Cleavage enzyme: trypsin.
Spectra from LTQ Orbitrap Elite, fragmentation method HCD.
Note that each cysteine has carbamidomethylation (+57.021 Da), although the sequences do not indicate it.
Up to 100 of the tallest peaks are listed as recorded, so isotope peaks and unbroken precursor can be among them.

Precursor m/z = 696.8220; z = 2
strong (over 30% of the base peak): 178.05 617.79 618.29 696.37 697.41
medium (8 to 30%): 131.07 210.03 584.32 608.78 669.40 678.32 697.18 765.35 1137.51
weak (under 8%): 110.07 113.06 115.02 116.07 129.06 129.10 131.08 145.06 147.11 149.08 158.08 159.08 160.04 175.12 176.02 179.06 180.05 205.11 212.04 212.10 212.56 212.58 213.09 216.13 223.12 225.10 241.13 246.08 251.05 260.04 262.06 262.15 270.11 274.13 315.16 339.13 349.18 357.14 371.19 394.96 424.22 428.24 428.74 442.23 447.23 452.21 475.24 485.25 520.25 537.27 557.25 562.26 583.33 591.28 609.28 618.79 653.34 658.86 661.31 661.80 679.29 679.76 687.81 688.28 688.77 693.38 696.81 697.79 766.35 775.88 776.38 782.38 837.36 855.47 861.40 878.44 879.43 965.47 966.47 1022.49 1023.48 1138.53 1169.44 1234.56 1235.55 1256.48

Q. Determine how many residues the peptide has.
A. 15 residues in total.

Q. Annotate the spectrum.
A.
* 175.12 = y1 +R
* 262.15 = y2 +S
* 349.18 = y3 +S
* 520.25 = y5 +GN
* 591.28 = y6 +A
* 678.32 = y7 +S
* 765.35 = y8 +S
* 878.44 = y9 +I
* 965.47 = y10 +S
* 1022.49 = y11 +G
* 1137.51 = y12 +N(deam)
* 1234.56 = y13 +P
* 617.79 = y13++
* 661.31 = y14++ +S
* 159.08 = b2 +AS
* 861.40 = y9-NH3
* 608.78 = y13-H2O++
* 131.08 = a2
* 687.81 = precursor-H2O++
* 270.11 = int(PN(deam)G)
* 357.14 = int(SPN(deam)G)
* 557.25 = int(PN(deam)GSIS)
* 609.28 = y13-H2O++ iso1
* 618.29 = y13++ iso1
* 618.79 = y13++ iso2
* 766.35 = y8 iso1
* 966.47 = y10 iso1
* 1023.48 = y11 iso1
* 1138.53 = y12 iso1

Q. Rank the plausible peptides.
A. ASPN(deam)GSISSAGNSSR (99%)

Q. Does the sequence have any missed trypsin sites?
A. The peptide contains none.